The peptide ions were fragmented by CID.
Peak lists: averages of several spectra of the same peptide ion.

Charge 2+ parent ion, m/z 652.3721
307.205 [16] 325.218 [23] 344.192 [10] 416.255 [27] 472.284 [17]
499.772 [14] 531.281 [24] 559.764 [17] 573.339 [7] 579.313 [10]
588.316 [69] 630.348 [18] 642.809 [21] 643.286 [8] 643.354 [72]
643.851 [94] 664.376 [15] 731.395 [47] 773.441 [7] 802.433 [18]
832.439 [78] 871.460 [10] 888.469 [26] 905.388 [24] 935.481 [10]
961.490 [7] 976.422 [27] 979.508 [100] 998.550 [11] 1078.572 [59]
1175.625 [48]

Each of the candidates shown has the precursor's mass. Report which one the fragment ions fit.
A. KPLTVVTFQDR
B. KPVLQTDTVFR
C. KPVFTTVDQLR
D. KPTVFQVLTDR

Answer: C (KPVFTTVDQLR).

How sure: near certain
Explained peaks:
m/z 979.508: y8
m/z 643.851: p-17^2+
m/z 832.439: y7
m/z 643.354: p-18^2+
m/z 588.316: y10^2+
m/z 1078.572: y9
m/z 1175.625: y10
m/z 731.395: y6
m/z 416.255: y3
m/z 888.469: b8
m/z 531.281: y4
m/z 325.218: b3
m/z 630.348: y5
m/z 472.284: b4
m/z 307.205: b3-18
m/z 344.192: int. PVF
m/z 579.313: y10-18^2+
m/z 773.441: b7
m/z 961.490: y8-18